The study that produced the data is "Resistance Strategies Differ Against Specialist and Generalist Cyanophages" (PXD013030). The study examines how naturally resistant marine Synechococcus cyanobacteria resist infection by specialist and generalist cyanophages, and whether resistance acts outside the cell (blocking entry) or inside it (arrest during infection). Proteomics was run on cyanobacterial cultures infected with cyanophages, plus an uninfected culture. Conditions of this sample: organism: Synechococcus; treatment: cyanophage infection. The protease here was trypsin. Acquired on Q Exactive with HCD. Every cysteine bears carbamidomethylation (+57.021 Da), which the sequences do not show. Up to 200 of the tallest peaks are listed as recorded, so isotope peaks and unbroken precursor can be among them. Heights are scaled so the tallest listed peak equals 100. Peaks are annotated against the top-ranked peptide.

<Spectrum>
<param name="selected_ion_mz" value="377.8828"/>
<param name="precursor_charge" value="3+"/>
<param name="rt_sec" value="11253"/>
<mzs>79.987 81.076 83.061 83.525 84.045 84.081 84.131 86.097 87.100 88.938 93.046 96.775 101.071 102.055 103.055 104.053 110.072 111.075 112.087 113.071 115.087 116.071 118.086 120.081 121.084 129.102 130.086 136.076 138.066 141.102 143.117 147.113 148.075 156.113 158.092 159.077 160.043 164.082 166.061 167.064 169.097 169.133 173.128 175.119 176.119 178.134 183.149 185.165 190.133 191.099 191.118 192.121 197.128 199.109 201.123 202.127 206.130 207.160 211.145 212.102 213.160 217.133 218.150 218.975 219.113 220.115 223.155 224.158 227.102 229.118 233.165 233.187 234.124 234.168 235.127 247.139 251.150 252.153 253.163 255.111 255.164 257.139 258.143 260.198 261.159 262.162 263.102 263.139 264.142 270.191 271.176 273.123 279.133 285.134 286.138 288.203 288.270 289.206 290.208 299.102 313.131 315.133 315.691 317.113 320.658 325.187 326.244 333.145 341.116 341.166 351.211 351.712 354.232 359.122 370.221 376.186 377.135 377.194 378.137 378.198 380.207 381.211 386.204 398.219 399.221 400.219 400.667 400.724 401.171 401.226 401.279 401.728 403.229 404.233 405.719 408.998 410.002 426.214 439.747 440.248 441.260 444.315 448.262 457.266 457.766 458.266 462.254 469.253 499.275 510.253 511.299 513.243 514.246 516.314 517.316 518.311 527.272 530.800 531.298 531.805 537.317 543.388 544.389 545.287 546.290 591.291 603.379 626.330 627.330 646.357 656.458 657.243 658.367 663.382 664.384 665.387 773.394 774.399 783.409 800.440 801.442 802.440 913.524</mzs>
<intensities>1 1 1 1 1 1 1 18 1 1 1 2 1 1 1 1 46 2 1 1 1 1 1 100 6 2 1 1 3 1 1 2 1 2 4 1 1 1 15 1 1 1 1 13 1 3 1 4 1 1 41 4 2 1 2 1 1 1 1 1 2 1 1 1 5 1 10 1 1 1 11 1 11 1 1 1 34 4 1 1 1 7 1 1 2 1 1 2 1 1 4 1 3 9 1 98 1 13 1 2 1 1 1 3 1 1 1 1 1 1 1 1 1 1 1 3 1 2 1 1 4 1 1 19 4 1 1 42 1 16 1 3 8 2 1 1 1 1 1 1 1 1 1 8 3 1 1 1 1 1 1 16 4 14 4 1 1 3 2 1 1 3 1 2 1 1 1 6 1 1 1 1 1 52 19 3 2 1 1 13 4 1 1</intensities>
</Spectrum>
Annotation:
y1 +R	175.119
y2 +L	288.203
y3 +D	403.229
y4 +L	516.314
y5 +F	663.382
y6 +H	800.440
y6^2	400.724
y7 +L	913.524
y7^2	457.266
y8^2 +F	530.800
b2 +AF	219.113
b4 +LH	469.253
y1-NH3	158.092
y2-H2O	270.191
y2-NH3	271.176
y3-NH3	386.204
y5-NH3	646.357
y6-NH3	783.409
y7-H2O^2	448.262
a2	191.118
a4	441.260
internal LD-CO	201.123
internal LH-CO	223.155
internal LD	229.118
internal FL-CO	233.165
internal LH	251.150
internal HF-CO	257.139
internal FL	261.159
internal HF	285.134
internal FLD	376.186
internal FLH	398.219
internal LHFL	511.299
internal HFLD	513.243
internal FLHF	545.287
L/I immonium	86.097
H immonium	110.072
R-NH3 immonium	112.087
F immonium	120.081
L/I immonium iso1	87.100
H immonium iso1	111.075
F immonium iso1	121.084
a2 iso1	192.121
internal LD-CO iso1	202.127
b2 iso1	220.115
internal LH-CO iso1	224.158
internal FL-CO iso1	234.168
internal LH iso1	252.153
internal HF-CO iso1	258.143
internal FL iso1	262.162
internal HF iso1	286.138
y2 iso1	289.206
y2 iso2	290.208
internal FLH iso1	399.221
y6^2 iso1	401.226
y6^2 iso2	401.728
y3 iso1	404.233
y7^2 iso1	457.766
y7^2 iso2	458.266
internal HFLD iso1	514.246
y4 iso1	517.316
y8^2 iso1	531.298
internal FLHF iso1	546.290
y5 iso1	664.384
y5 iso2	665.387
y6 iso1	801.442
y6 iso2	802.440
Leading candidate: AFLHFLDLR
P(correct): 99%
Not ruled out: n/a
Formula: C55H82N14O12
Calculated mass: 1130.6237 Da
Mass error: +2.6 ppm
Explained intensity: 85%
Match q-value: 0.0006
Neutral mass: 1130.627 Da